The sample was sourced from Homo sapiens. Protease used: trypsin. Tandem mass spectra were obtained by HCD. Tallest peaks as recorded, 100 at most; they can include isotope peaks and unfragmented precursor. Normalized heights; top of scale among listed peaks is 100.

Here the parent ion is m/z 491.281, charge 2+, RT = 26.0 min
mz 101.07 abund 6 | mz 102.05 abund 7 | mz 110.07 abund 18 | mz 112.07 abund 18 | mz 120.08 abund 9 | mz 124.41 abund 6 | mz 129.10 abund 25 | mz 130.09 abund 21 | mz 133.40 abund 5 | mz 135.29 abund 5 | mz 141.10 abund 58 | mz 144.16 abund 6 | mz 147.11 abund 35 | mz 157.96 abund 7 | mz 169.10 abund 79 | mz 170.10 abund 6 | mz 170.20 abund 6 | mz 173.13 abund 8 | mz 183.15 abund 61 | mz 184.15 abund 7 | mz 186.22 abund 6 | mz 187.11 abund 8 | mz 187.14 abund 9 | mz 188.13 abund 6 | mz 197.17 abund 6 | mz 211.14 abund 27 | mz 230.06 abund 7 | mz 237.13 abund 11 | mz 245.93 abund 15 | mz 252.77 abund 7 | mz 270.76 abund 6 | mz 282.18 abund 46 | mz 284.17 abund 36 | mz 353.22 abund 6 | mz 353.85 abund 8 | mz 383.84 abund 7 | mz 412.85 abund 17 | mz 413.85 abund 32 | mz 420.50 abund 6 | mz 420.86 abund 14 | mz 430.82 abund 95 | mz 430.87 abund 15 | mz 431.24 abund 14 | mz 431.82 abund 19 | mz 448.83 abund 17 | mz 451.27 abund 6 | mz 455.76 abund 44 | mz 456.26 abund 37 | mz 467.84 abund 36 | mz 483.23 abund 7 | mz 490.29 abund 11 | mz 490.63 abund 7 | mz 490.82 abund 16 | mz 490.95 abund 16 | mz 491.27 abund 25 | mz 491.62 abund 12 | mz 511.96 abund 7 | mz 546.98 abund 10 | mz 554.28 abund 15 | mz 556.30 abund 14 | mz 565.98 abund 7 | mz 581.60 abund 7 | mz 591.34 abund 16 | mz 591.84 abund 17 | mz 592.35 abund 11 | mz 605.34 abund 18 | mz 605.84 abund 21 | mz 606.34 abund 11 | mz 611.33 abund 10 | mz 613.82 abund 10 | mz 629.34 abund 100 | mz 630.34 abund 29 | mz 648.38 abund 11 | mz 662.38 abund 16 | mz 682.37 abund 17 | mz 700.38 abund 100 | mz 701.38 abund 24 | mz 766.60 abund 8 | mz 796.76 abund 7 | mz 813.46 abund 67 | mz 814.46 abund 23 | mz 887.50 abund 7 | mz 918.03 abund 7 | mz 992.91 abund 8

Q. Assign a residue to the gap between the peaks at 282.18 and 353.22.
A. The interval measures 71.04 and matches alanine (A), residue mass 71.04.

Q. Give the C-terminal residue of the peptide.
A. Residue: lysine (K).

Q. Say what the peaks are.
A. 147.11 y(1), 284.17 y(2), 431.24 y(3), 629.34 y(5), 700.38 y(6), 813.46 y(7), 455.76 y(8)^2, 169.10 b(2), 282.18 b(3), 353.22 b(4), 129.10 y(1)-H2O, 130.09 y(1)-NH3, 611.33 y(5)-H2O, 682.37 y(6)-H2O, 141.10 a(2), 183.15 internal PI-CO, 211.14 internal PI, 483.23 internal PTFH, 110.07 imm(H), 120.08 imm(F), 170.10 b(2) iso1, 184.15 internal PI-CO iso1, 456.26 y(8)^2 iso1, 630.34 y(5) iso1, 701.38 y(6) iso1, 814.46 y(7) iso1

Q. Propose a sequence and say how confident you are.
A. APIAPTFHK
Posterior probability: 0.99

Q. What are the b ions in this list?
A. b2, b3 and b4.

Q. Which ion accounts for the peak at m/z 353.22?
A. m/z 353.22 is assigned as b(4), that is, the first 4 residues (APIA), charge 1+.

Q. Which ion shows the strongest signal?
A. The m/z 629.34 peak is y(5), meaning the last 5 residues (PTFHK), charge 1+.

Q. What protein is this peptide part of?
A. V-set and transmembrane domain-containing protein 4 (VSTM4, Q8IW00), residues 259 to 267.